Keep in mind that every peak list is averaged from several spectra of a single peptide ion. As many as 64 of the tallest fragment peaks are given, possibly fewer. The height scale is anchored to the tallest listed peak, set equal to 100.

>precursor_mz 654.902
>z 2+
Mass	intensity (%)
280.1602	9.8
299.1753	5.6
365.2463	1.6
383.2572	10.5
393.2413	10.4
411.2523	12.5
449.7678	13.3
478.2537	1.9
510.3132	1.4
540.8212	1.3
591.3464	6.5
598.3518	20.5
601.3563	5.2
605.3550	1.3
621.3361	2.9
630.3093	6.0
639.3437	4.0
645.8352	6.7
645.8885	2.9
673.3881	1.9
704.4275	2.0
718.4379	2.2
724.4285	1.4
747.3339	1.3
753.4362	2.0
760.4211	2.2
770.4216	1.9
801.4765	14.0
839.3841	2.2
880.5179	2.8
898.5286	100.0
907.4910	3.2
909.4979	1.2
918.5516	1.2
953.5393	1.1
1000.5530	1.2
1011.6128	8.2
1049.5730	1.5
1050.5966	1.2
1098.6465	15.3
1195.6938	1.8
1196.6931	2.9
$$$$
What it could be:
  LPSIPPILSMLK, probability 0.99
PTMs: none; Backbone bonds with an ion: 8 of 11; Stretches of unproven order: L8-S9, M10-K12
Peak annotations:
- b3-H2O, 280.1602
- a4, 383.2572
- b4-H2O, 393.2413
- b4, 411.2523
- y8^2, 449.7678
- y10-H2O^2, 540.8212
- y5, 591.3464
- y11^2, 598.3518
- b6, 605.3550
- int PPILSM, 639.3437
- precursor-H2O^2, 645.8885
- y6, 704.4275
- b7, 718.4379
- y7, 801.4765
- y8-H2O, 880.5179
- y8, 898.5286
- b9, 918.5516
- y9, 1011.6128
- y10, 1098.6465
- y11, 1195.6938

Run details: Species sampled: Zea mays. Fragmentation = CID.